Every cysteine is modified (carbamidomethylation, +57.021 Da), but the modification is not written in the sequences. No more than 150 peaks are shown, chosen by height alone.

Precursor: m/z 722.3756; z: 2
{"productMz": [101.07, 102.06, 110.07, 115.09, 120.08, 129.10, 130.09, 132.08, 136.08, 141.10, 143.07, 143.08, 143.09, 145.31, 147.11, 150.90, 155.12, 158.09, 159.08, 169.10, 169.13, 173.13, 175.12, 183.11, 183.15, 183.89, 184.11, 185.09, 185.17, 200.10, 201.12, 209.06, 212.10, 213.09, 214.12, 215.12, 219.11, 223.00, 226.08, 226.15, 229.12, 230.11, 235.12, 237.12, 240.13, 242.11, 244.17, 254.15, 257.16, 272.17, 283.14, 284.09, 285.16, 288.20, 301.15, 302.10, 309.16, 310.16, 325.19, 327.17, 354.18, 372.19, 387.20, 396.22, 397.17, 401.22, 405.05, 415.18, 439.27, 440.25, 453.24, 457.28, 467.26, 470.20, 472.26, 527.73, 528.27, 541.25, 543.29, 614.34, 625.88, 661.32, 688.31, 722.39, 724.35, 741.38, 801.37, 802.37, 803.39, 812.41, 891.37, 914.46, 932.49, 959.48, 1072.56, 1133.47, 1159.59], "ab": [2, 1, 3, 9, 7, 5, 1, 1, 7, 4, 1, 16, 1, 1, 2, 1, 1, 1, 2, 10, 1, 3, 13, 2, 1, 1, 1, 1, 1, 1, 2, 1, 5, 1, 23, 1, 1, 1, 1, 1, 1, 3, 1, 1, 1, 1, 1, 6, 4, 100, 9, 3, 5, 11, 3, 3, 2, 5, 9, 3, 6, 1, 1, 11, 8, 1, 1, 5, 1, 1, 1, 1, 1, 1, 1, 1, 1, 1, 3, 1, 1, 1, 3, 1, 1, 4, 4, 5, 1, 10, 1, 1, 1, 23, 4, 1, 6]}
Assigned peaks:
y1+	175.12
y2+	272.17
y3+	387.20
y5+	812.41
y6+	959.48
y7+	1072.56
y8+	1159.59
b2+	143.08
b3+	214.12
b4+	285.16
b5+	372.19
y1-NH3+	158.09
y7-NH3++	528.27
b5-H2O+	354.18
b6-H2O+	467.26
a2+	115.09
a4+	257.16
int(AS)	159.08
int(SI-CO)	173.13
int(SI-H2O)	183.11
int(DP-CO)	185.09
int(SI)	201.12
int(AAS-H2O)	212.10
int(DP)	213.09
int(FA)	219.11
int(AAS)	230.11
int(AAAS)	301.15
int(K[+226.0776]D)	470.20
int(AK[+226.0776]D)	541.25
imm(F)	120.08
b3+ 13C	215.12
Proposed sequence: AAAASIFAK[+226.0776]DPR
Certainty: highly likely, 90%
PTMs: biotinylation on K9; Chemical formula: C64H102N18O18S; Calculated mass: 1442.7340 Da; Precursor error: +1.8 ppm; Cleavages seen: 9 of 11; Protein: Nucleosome assembly protein (SMACR_04506, A0A8S9A309); Residues: 151-162; Organism: Sordaria macrospora

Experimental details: The sample under study is from Sordaria macrospora. Experimental condition: material: mycelium, biotin affinity-enriched proteins; medium: Biomalt maize medium. Peptides were generated by digestion with trypsin. MS used: Q Exactive HF. The peak lists were processed by MaxQuant, which moves fragments of known charge to their 1+ m/z.